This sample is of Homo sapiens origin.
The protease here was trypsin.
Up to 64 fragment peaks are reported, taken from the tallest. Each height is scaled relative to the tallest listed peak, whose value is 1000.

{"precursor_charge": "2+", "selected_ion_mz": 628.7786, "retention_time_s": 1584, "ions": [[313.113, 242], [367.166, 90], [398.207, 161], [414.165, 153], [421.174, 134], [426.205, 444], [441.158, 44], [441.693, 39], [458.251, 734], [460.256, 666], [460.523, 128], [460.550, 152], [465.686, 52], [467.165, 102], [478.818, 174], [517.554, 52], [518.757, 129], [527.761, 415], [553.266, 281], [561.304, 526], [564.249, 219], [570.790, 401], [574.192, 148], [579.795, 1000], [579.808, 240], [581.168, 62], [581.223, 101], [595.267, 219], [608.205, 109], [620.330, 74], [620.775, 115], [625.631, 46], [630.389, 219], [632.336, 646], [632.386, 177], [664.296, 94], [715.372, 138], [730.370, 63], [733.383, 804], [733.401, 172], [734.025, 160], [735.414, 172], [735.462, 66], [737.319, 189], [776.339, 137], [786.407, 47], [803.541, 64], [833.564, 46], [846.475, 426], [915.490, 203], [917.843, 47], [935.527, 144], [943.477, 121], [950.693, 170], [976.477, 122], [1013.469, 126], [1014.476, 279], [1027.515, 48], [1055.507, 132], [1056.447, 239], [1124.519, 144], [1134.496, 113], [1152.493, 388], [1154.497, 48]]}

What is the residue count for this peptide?
11 residues.

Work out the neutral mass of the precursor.
Using (m/z − 1.00728) × 2, the mass is 1255.543 Da.

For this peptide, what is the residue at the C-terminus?
It is arginine (R).

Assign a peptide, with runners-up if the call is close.
NES(+79.97)LTATDGLR - high

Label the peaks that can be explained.
313.11 = b3-H3PO4, 426.21 = b4-H3PO4, 458.25 = y9-H3PO4^2+, 460.26 = y4, 561.30 = y5, 579.80 = parent-H3PO4^2+, 608.21 = b5-NH3, 632.34 = y6, 715.37 = y7-H2O, 733.38 = y7, 846.48 = y8, 915.49 = y9-H3PO4, 1013.47 = y9, 1124.52 = y10-H2O

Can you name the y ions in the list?
y4, y5, y6, y7, y8 and y9.